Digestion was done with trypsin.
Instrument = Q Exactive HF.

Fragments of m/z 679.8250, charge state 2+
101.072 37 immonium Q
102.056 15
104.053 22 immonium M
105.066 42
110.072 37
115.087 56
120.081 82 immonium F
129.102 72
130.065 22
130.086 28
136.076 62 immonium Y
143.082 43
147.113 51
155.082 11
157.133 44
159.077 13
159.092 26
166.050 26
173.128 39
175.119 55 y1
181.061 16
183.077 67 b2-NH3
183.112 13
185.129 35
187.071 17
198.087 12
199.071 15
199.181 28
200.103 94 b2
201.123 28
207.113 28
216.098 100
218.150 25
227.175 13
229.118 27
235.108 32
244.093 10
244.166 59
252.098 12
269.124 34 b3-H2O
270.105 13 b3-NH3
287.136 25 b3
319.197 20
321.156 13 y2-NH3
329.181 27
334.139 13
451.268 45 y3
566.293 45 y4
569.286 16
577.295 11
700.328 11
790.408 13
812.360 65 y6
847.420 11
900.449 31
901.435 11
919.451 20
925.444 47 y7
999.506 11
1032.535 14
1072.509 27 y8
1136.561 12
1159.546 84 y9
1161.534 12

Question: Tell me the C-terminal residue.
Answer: Arginine, written R.

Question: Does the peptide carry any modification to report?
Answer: Nope.

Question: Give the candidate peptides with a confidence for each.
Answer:
- AQSFLMDDIYR | 99%

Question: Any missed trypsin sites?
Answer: None were missed.